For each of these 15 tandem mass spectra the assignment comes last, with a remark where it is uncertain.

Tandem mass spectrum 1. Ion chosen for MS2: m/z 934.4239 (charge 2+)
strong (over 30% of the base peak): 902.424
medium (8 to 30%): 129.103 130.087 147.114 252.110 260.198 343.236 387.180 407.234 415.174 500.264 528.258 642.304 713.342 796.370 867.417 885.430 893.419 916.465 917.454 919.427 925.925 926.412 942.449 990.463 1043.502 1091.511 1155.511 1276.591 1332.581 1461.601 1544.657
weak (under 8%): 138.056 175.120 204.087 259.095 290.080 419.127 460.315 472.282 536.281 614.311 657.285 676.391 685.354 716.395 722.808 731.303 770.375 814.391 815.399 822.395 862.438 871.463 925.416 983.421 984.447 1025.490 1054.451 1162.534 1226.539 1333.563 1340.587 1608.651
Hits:
#1 [Carbamidomethyl]-GHYLNATAGTC[Carbamidomethyl]EEM[Oxidation]IK (prob. 0.30)
#2 [Carbamidomethyl]-GHYLNATAGTC[Carbamidomethyl]EEM[Oxidation]LK (prob. 0.30)
#3 GH[Carbamidomethyl]YLNATAGTC[Carbamidomethyl]EEM[Oxidation]IK (prob. 0.15)
#4 something unlisted (prob. 0.25)
Matched peaks (best match):
y1-H2O: 129.103
y1-NH3: 130.087
y1: 147.114
b2: 252.110
internal EE: 259.095
y2: 260.198
internal C[Carbamidomethyl]E: 290.080
y3-CH4SO: 343.236
a3: 387.180
y3: 407.234
b3: 415.174
internal C[Carbamidomethyl]EE: 419.127
y4-CH4SO: 472.282
a4: 500.264
b4: 528.258
y4: 536.281
a5: 614.311
b5: 642.304
b6: 713.342
b13-NH3^2+: 722.808
b13^2+: 731.303
b7-H2O: 796.370
b7: 814.391
b8-H2O: 867.417
b8: 885.430
precursor-CH4SO^2+: 902.424
y8-CH4SO: 919.427
precursor-H2O^2+: 925.416
precursor-NH3^2+: 925.925
y7: 926.412
b9: 942.449
y8: 983.421
y9-CH4SO: 990.463
b10-H2O: 1025.490
b10: 1043.502
y9: 1054.451
y10-CH4SO: 1091.511
y10: 1155.511
y11: 1226.539
y12-CH4SO: 1276.591
b12: 1332.581
y12: 1340.587
b13: 1461.601
b14-CH4SO: 1544.657
b14: 1608.651

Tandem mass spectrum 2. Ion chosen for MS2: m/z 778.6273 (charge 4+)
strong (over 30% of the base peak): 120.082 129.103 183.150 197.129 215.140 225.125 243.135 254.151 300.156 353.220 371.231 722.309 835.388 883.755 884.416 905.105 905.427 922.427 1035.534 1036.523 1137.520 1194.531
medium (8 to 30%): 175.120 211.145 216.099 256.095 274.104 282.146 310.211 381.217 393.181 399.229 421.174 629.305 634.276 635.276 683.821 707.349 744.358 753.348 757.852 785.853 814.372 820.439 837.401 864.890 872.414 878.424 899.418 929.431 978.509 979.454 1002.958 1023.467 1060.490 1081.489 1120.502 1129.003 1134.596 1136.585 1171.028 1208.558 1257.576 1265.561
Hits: no confident match

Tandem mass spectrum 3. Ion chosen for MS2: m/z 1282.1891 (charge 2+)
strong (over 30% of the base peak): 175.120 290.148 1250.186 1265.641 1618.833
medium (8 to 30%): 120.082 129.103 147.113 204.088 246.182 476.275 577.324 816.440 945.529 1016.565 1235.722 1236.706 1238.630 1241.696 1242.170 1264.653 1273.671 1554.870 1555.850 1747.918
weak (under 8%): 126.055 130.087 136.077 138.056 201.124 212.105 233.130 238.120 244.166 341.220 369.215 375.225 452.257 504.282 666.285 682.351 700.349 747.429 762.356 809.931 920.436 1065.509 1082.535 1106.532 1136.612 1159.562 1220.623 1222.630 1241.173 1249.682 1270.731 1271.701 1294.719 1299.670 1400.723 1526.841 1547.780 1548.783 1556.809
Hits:
#1 VETGMIK[Carbamidomethyl]PGMVVTFAPTGLTTEVK (prob. 0.20)
#2 VETGM[Carbamidomethyl]IKPGMVVTFAPTGLTTEVK (prob. 0.10)
#3 [Carbamidomethyl]-VETGMIKPGMVVTFAPTGLTTEVK (prob. 0.05)
#4 something unlisted (prob. 0.65)
Matched peaks (best match):
imm(F): 120.082
y1-H2O: 129.103
y1-NH3: 130.087
y1: 147.113
a2: 201.124
y2: 246.182
internal PTGL: 369.215
y3: 375.225
y4: 476.275
y5: 577.324
y7: 747.429
b15^2+: 809.931
b7: 816.440
y9: 945.529
y10: 1016.565
precursor-NH3^2+: 1273.671
b12: 1299.670
b13: 1400.723
b14: 1547.780
b14 isotope: 1548.783
b15: 1618.833
y17: 1747.918

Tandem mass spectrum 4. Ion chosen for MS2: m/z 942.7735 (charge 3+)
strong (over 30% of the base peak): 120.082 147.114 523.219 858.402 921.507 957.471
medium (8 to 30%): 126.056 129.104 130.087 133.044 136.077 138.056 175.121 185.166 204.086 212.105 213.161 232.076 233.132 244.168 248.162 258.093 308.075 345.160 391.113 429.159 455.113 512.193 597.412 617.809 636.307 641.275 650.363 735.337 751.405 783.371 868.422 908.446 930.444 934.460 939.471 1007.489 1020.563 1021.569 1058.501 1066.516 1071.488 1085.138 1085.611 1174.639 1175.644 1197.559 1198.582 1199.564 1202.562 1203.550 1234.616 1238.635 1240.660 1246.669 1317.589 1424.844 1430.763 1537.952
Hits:
#1 HTGAGILSMANSGPNTN[Deamidated]GSQFFIC[Carbamidomethyl]TDK (prob. 0.85)
#2 something unlisted (prob. 0.15)
Matched peaks:
imm(F): 120.082
y1-H2O: 129.104
y1-NH3: 130.087
imm(C(cam)): 133.044
y1: 147.114
y4: 523.219
y5: 636.307
b7: 650.363
y6: 783.371
b9: 868.422
y7: 930.444
b10: 939.471
y8: 1058.501
b13: 1197.559
y10: 1202.562
y11: 1317.589

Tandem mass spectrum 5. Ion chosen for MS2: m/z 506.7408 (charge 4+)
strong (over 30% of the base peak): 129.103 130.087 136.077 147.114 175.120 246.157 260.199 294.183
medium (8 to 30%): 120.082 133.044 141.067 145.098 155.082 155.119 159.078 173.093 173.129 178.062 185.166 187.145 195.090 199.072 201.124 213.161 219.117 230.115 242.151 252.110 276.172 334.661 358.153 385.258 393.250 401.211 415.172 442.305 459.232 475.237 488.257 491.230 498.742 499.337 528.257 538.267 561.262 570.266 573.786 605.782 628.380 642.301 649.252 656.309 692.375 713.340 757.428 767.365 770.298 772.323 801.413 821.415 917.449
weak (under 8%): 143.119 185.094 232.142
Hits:
#1 GH[Carbamidomethyl]YLNATAGTC[Carbamidomethyl]EEM[Oxidation]IKR (prob. 0.25)
#2 [Carbamidomethyl]-GHYLNATAGTC[Carbamidomethyl]EEM[Oxidation]IKR (prob. 0.20)
#3 [Carbamidomethyl]-GHYLNATAGTC[Carbamidomethyl]EEM[Oxidation]LKR (prob. 0.20)
#4 something unlisted (prob. 0.35)
Matched peaks (best match):
imm(C(cam)): 133.044
imm(Y): 136.077
y1: 175.120
internal TAG: 230.115
b2: 252.110
b3: 415.172
y7-CH4SO^2+: 459.232
y7^2+: 491.230
y4-CH4SO: 499.337
b4: 528.257
y9-CH4SO^2+: 538.267
y9-H2O^2+: 561.262
y9^2+: 570.266
y10-CH4SO^2+: 573.786
y10^2+: 605.782
y5-CH4SO: 628.380
b5: 642.301
y11^2+: 656.309
y5: 692.375
b6: 713.340
y6-CH4SO: 757.428
y6: 821.415
y7-CH4SO: 917.449

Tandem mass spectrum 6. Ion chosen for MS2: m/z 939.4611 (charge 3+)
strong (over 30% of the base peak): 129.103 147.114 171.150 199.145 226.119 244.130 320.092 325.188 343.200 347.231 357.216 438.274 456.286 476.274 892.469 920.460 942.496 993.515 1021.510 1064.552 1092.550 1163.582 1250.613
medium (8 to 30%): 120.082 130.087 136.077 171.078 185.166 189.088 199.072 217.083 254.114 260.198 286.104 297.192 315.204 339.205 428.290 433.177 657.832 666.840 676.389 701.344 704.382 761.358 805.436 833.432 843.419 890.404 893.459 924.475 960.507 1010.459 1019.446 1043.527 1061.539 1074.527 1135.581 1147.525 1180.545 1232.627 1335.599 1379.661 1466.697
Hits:
#1 VGSVLGSSSSVTSTTSESAATS[Formyl]ESIESLK (prob. 0.40)
#2 VGSVLGSSSSVTSTTSESAATSES[Formyl]IESLK (prob. 0.25)
#3 VGSVLGSSSSVTSTTSES[Formyl]AATSESIESLK (prob. 0.10)
#4 VGSVLGSSSSVTSTTSESAAT[Formyl]SESIESLK (prob. 0.10)
#5 something unlisted (prob. 0.15)
Matched peaks (best match):
a2: 129.103
y1-NH3: 130.087
y1: 147.114
internal TS-H2O: 171.078
internal TS: 189.088
internal SE-H2O: 199.072
internal SE: 217.083
b3-H2O: 226.119
b3: 244.130
y2: 260.198
a4: 315.204
b4-H2O: 325.188
b4: 343.200
y3: 347.231
internal GSVL: 357.216
a5: 428.290
b5-H2O: 438.274
b5: 456.286
y4: 476.274
y6: 676.389
y7: 805.436
b10-H2O: 843.419
y8: 920.460
b11-H2O: 942.496
b11: 960.507
y9: 1021.510
b12: 1061.539
y10-H2O: 1074.527
y10: 1092.550
y11: 1163.582
y12: 1250.613
y13: 1379.661
y14: 1466.697

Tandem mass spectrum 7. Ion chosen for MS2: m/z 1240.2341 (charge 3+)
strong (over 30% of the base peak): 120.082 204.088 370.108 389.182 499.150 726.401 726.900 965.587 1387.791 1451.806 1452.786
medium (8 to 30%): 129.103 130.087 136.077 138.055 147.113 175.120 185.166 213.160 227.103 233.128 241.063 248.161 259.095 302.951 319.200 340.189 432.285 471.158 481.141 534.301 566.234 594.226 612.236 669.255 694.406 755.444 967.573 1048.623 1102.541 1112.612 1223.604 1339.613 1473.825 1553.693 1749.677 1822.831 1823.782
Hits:
#1 C[Carbamidomethyl]PEEIGAGDQ[Deamidated]GHMFGYATDETPELM[Oxidation]PLSHVLATK (prob. 0.50)
#2 C[Carbamidomethyl]PEEIGAGDQGHMFGYATDETPELM[Oxidation]PLSHVLATK selected as M+1 (prob. 0.10)
#3 something unlisted (prob. 0.40)
Matched peaks (best match):
imm(F): 120.082
y1-H2O: 129.103
y1-NH3: 130.087
imm(Y): 136.077
y1: 147.113
y2: 248.161
y3: 319.200
internal PEL: 340.189
y4: 432.285
y13-CH4SO^2+: 694.406
y13^2+: 726.401
y13^2+ isotope: 726.900
y7: 755.444
y9: 965.587
y10-CH4SO: 1048.623
y10: 1112.612
y13-CH4SO: 1387.791
y13: 1451.806

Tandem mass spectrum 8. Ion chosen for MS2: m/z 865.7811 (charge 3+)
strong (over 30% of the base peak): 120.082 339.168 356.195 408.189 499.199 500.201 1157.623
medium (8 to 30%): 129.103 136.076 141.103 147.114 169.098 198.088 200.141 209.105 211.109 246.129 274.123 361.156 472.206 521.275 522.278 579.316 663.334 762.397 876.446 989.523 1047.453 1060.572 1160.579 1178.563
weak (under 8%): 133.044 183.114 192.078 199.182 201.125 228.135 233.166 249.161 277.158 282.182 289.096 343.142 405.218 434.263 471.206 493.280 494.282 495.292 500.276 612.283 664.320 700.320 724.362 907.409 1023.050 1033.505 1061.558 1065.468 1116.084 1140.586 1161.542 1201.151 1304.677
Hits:
#1 LYQMQQN[Deamidated]GTLLFPAINVNDSVTK (prob. 0.98)
Matched peaks:
imm(F): 120.082
y1-H2O: 129.103
imm(Y): 136.076
y1: 147.114
a2: 249.161
b2: 277.158
internal PAI: 282.182
b3: 405.218
y4: 434.263
internal PAINV: 495.292
y10-NH3^2+: 522.278
y11^2+: 579.316
y6: 663.334
b5: 664.320
y7: 762.397
y8: 876.446
b7: 907.409
y9: 989.523
b9-H2O: 1047.453
y10: 1060.572
b9: 1065.468
y11-NH3: 1140.586
y11: 1157.623
b10-NH3: 1161.542
b10: 1178.563
y12: 1304.677

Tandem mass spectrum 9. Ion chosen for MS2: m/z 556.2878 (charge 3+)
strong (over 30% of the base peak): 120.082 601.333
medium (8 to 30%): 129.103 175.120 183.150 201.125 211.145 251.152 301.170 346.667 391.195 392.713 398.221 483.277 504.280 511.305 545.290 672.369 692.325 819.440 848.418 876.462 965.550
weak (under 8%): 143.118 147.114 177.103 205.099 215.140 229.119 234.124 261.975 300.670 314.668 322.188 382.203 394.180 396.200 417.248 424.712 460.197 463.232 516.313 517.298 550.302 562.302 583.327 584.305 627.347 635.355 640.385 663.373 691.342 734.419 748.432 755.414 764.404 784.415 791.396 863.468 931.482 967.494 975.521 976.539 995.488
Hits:
#1 LHFFM[Oxidation]VGFAPLTS[Formyl]R (prob. 0.70)
#2 LHFFM[Oxidation]VGFAPLT[Formyl]SR (prob. 0.20)
Matched peaks (best match):
imm(F): 120.082
y1: 175.120
internal GF-CO: 177.103
internal PL-CO: 183.150
internal GF: 205.099
internal PL: 211.145
internal LT: 215.140
b2: 251.152
y5^2+: 301.170
b5^2+: 346.667
y3: 391.195
internal FM[Oxidation]V: 394.180
b6^2+: 396.200
b3: 398.221
b7^2+: 424.712
y4: 504.280
a4: 517.298
b4: 545.290
y5-H2O: 583.327
y5-NH3: 584.305
y5: 601.333
y6: 672.369
b5: 692.325
b7-CH4SO: 784.415
b6: 791.396
y7: 819.440
b7: 848.418
y8: 876.462
b8-CH4SO: 931.482
a8: 967.494
b8: 995.488

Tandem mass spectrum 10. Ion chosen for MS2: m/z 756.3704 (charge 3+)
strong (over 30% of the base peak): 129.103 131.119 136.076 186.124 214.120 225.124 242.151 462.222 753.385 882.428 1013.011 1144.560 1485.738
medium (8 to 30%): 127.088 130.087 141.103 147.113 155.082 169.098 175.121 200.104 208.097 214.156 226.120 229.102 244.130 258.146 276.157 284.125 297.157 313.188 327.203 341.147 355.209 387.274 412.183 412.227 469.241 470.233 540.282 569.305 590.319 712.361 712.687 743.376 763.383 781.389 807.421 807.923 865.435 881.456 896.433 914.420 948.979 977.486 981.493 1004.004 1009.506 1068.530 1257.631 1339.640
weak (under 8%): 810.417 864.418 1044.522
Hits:
#1 NVIIWGNHSSSQYPDVN[Deamidated]HAK (prob. 0.90)
Matched peaks:
y1-H2O: 129.103
y1-NH3: 130.087
imm(Y): 136.076
y1: 147.113
a2: 186.124
b2: 214.120
b3: 327.203
y3: 355.209
y4: 470.233
y5: 569.305
y7-H2O: 763.383
y7: 781.389
y16^2+: 914.420
y19-NH3^2+: 1068.530

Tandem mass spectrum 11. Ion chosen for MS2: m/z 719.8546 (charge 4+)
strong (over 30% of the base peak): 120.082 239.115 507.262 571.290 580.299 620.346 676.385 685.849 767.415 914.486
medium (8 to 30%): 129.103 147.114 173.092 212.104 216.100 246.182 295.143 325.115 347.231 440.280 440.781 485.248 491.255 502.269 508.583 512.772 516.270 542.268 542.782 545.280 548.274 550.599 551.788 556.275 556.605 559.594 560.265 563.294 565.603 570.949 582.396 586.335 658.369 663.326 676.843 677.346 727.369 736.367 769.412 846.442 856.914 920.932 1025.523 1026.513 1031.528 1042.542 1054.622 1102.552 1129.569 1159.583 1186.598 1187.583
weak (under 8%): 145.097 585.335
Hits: unknown

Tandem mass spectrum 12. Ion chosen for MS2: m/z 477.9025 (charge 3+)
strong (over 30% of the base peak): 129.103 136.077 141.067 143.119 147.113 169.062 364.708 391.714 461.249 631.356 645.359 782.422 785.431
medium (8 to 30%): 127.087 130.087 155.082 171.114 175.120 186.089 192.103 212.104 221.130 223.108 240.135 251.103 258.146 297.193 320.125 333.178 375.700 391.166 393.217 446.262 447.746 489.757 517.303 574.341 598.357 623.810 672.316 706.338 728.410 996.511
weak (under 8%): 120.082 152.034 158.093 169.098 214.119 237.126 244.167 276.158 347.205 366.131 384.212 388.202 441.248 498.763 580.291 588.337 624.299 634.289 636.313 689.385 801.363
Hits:
#1 ANSYS[Formyl]VHGAALGEK (prob. 0.90)
Matched peaks:
y1-H2O: 129.103
y1-NH3: 130.087
imm(Y): 136.077
y1: 147.113
a2: 158.093
b2-NH3: 169.062
b2: 186.089
y2-H2O: 258.146
y2: 276.158
y3: 333.178
internal SYS[Formyl]: 366.131
y8^2+: 391.714
y9^2+: 441.248
y4: 446.262
y10-H2O^2+: 489.757
y10^2+: 498.763
y5: 517.303
y11^2+: 580.291
y6: 588.337
y12^2+: 623.810
b13-H2O^2+: 634.289
y7: 645.359
y13-NH3^2+: 672.316
y8: 782.422
y10: 996.511

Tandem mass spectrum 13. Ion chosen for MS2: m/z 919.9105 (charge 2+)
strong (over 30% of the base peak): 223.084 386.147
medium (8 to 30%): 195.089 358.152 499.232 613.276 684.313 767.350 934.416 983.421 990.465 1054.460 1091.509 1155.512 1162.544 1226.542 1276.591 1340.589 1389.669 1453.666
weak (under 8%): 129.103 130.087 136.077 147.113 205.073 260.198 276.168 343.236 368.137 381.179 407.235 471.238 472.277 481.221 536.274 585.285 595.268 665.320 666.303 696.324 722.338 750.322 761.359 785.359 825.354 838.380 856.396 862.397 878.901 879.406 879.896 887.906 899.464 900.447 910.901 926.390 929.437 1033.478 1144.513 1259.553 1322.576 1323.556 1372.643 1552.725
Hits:
#1 [Formyl]-GHYLNATAGTC[Carbamidomethyl]EEM[Oxidation]IK (prob. 0.45)
#2 [Formyl]-GHYLNATAGTC[Carbamidomethyl]EEM[Oxidation]LK (prob. 0.45)
Matched peaks (best match):
y1-H2O: 129.103
y1-NH3: 130.087
imm(Y): 136.077
y1: 147.113
a2: 195.089
b2-H2O: 205.073
b2: 223.084
y2: 260.198
y3-CH4SO: 343.236
a3: 358.152
b3-H2O: 368.137
b3: 386.147
y3: 407.235
a4: 471.238
y4-CH4SO: 472.277
b4-H2O: 481.221
b4: 499.232
y4: 536.274
b5-H2O: 595.268
b5: 613.276
y5: 665.320
b6-H2O: 666.303
b6: 684.313
b7-H2O: 767.350
b7: 785.359
y6: 825.354
b8-H2O: 838.380
b8: 856.396
y7-CH4SO: 862.397
precursor-CH4SO^2+: 887.906
precursor-H2O^2+: 910.901
y7: 926.390
y8: 983.421
y9-CH4SO: 990.465
y9: 1054.460
y10-CH4SO: 1091.509
y10: 1155.512
y11-CH4SO: 1162.544
y11: 1226.542
y12-CH4SO: 1276.591
y12-H2O: 1322.576
y12-NH3: 1323.556
y12: 1340.589
y13-CH4SO: 1389.669
y13: 1453.666

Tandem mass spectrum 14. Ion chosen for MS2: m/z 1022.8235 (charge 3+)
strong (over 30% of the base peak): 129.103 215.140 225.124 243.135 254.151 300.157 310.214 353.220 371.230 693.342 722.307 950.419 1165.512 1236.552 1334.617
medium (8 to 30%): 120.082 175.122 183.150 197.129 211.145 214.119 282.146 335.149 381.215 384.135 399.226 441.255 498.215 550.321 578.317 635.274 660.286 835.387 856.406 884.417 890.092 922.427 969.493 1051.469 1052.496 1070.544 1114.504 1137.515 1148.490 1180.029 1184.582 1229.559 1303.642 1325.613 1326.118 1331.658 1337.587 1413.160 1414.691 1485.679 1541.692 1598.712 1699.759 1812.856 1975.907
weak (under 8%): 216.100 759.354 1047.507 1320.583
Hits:
#1 ELGVPIVMHDYLTGGFTANTS[Formyl]LSHYC[Carbamidomethyl]R (prob. 0.70)
#2 ELGVPIVMHDYLTGGFTANT[Formyl]SLSHYC[Carbamidomethyl]R (prob. 0.20)
Matched peaks (best match):
imm(F): 120.082
y1: 175.122
internal PI-CO: 183.150
internal VP: 197.129
internal PI: 211.145
a2: 215.140
internal NT: 216.100
b2-H2O: 225.124
b2: 243.135
internal GVP: 254.151
b3-H2O: 282.146
b3: 300.157
internal VPI: 310.214
y2: 335.149
a4: 371.230
b4-H2O: 381.215
internal MHD: 384.135
b4: 399.226
internal PIVM: 441.255
y3: 498.215
internal PIVMH: 578.317
y4: 635.274
internal PIVMHD: 693.342
y5: 722.307
y6: 835.387
y7: 950.419
y8: 1051.469
y19^2+: 1114.504
y9-NH3: 1148.490
y9: 1165.512
y20^2+: 1180.029
y21^2+: 1229.559
y10: 1236.552
y11-NH3: 1320.583
y23-H2O^2+: 1325.613
y23-NH3^2+: 1326.118
y23^2+: 1334.617
y11: 1337.587
y13: 1541.692
y14: 1598.712
y15: 1699.759
y16: 1812.856
y17: 1975.907

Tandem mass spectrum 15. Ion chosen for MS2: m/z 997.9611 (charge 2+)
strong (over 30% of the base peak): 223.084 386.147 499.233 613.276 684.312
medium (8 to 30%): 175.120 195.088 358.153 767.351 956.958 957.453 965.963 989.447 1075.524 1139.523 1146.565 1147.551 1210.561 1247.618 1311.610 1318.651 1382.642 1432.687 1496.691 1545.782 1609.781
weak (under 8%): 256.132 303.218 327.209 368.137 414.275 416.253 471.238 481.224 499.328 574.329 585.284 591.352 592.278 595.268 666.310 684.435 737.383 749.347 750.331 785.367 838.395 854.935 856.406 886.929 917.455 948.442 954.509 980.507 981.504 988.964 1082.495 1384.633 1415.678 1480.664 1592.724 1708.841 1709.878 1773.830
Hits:
#1 [Formyl]-GHYLNATAGTC[Carbamidomethyl]EEM[Oxidation]IKR (prob. 0.45)
#2 [Formyl]-GHYLNATAGTC[Carbamidomethyl]EEM[Oxidation]LKR (prob. 0.45)
Matched peaks (best match):
y1: 175.120
a2: 195.088
b2: 223.084
y2: 303.218
a3: 358.153
b3-H2O: 368.137
b3: 386.147
a4: 471.238
b4-H2O: 481.224
b4: 499.233
a5: 585.284
b5-H2O: 595.268
b5: 613.276
b6-H2O: 666.310
b6: 684.312
b7-H2O: 767.351
b7: 785.367
b8-H2O: 838.395
b8: 856.406
y15^2+: 886.929
y7-CH4SO: 917.455
precursor-CH4SO^2+: 965.963
precursor-H2O^2+: 988.964
precursor-NH3^2+: 989.447
y9-CH4SO: 1075.524
y8: 1082.495
y9: 1139.523
y10-CH4SO: 1146.565
y10: 1210.561
y11-CH4SO: 1247.618
y11: 1311.610
y12-CH4SO: 1318.651
y12: 1382.642
y13-CH4SO: 1432.687
y13: 1496.691
y14-CH4SO: 1545.782
y14: 1609.781
y15-CH4SO: 1708.841

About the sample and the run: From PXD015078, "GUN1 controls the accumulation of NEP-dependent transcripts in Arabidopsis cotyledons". Origin (species): Arabidopsis thaliana. The protease used was trypsin. Acquisition instrument: Q Exactive.